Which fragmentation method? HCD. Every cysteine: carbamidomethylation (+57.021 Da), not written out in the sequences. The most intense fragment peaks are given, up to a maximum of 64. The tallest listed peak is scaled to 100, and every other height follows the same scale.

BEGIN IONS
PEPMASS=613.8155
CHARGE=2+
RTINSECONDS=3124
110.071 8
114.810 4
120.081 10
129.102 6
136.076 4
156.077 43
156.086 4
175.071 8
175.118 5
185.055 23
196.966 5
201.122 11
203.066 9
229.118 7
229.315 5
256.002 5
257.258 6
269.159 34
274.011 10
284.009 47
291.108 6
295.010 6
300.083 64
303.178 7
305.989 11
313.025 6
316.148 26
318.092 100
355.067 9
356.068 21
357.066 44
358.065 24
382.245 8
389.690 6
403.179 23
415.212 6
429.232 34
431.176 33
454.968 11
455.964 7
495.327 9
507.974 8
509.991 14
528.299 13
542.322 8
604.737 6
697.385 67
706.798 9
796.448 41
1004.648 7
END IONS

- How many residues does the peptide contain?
  Residue count: 11.

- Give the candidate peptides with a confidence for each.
  DSDLVSDILIH
Posterior probability: 99%

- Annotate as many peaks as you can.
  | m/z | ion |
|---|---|
| 156.077 | y1 |
| 269.159 | y2 |
| 382.245 | y3 |
| 495.327 | y4 |
| 697.385 | y6 |
| 796.448 | y7 |
| 203.066 | b2 |
| 318.092 | b3 |
| 431.176 | b4 |
| 185.055 | b2-H2O |
| 300.083 | b3-H2O |
| 175.071 | a2 |
| 403.179 | a4 |
| 201.122 | int. DL-CO |
| 229.118 | int. DL |
| 316.148 | int. SDL |
| 429.232 | int. SDIL |
| 110.071 | H immonium |

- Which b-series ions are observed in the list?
  b2, b3 and b4.